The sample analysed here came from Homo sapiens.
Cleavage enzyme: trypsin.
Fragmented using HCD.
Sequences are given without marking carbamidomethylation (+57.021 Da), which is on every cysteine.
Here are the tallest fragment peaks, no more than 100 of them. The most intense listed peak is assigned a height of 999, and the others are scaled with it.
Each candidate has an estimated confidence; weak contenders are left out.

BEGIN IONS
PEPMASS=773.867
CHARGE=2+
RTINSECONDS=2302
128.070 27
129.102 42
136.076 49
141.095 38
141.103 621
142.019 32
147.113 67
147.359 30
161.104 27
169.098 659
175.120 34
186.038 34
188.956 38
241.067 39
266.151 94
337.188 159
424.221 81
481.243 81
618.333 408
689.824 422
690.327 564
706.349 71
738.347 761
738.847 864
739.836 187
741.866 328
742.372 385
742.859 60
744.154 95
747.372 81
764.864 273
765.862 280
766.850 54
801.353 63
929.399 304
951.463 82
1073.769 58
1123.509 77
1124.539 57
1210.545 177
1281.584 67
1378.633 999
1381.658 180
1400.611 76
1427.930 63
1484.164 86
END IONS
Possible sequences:
1) APPASGDGFEPQM[Oxidation]VK, probability 99%
Theoretical neutral mass: 1545.7133 Da | From protein: Trafficking protein particle complex subunit 12 (TRAPPC12, Q8WVT3) | Residues: 167-181 | Measured neutral mass: 1545.719 Da | Order not fixed by the main ion series: G8-F9, P11-V14
What each peak is: 147.113 is y1, 618.333 is y5, 747.372 is y6, 951.463 is y8, 1123.509 is y10, 1210.545 is y11, 1281.584 is y12, 1378.633 is y13, 689.824 is y13++, 738.347 is y14++, 169.098 is b2, 266.151 is b3, 337.188 is b4, 424.221 is b5, 481.243 is b6, 929.399 is b10, 1400.611 is b14, 129.102 is y1-H2O, 706.349 is y14-CH4SO++, 141.103 is a2, 741.866 is p-CH4SO++, 764.864 is p-H2O++, 690.327 is y13++ isotope, 738.847 is y14++ isotope, 742.372 is p-CH4SO++ isotope